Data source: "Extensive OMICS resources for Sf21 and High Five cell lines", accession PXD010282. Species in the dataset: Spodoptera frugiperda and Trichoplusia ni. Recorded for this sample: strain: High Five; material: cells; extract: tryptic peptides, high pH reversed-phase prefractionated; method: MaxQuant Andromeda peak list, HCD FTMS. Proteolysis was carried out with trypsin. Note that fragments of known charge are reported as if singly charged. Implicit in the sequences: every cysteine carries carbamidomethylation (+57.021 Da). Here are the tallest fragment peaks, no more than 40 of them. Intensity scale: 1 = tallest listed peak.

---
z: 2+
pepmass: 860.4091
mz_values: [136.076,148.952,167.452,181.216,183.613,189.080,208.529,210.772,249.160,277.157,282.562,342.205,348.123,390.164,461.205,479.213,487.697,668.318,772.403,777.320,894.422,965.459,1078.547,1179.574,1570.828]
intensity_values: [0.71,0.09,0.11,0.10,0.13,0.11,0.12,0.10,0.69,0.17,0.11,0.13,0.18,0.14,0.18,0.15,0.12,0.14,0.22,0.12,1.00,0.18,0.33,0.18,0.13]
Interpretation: YLDSYLAPEYAAESK
ID confidence: 0.90
Mass error: -0.2 ppm
Matched intensity: 65%
Cleavages seen: 6 of 14
Protein match: Saccharopine dehydrogenase-like oxidoreductase (LOC113496382, A0A7E5VSQ4)
Position in protein: 171-185
Organism: Trichoplusia ni
Termini: one end was not made by the enzyme
Residues whose order the peaks leave open: Y1-L2, D3-S4, P8-E9, Y10-K15
Explained peaks: 668.318 (y6) | 894.422 (y8) | 965.459 (y9) | 1078.547 (y10) | 277.157 (b2) | 479.213 (b4) | 461.205 (b4-H2O) | 249.160 (a2) | 390.164 (int PEY) | 136.076 (imm(Y))